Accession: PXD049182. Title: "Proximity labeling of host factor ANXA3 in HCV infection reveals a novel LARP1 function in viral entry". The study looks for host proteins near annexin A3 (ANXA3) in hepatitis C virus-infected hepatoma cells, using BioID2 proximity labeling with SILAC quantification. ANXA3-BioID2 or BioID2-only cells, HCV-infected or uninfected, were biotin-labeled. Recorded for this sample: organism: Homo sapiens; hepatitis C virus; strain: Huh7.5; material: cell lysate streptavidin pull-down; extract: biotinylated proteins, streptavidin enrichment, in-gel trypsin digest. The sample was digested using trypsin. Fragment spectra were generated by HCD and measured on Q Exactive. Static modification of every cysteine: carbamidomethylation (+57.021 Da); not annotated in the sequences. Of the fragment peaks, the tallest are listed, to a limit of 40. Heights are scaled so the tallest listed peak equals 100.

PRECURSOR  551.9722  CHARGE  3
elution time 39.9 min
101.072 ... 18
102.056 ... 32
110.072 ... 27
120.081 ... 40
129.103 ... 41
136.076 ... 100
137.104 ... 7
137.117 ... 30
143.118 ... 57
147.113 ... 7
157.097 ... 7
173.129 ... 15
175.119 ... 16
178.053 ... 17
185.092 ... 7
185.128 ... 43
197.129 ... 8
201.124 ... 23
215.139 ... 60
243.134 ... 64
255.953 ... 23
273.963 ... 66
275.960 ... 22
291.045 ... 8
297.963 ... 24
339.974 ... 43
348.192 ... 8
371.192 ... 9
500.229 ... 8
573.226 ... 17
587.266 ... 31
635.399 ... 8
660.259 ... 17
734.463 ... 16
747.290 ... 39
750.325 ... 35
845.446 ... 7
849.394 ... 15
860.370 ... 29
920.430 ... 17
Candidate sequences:
1. K(+8)LGVQTVAVYSEADR(+10) (secure)
Precursor error: +5.7 ppm | Matched intensity: 31% | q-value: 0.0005
Explained peaks:
* 136.08 = imm(Y)
* 185.13 = y1+
* 750.33 = y6+
* 102.06 = imm(E)
* 587.27 = y5+
* 101.07 = imm(Q)
* 920.43 = y8+
* 734.46 = b7+
* 849.39 = y7+
* 371.19 = y3+
* 635.40 = b6+
* 500.23 = y4+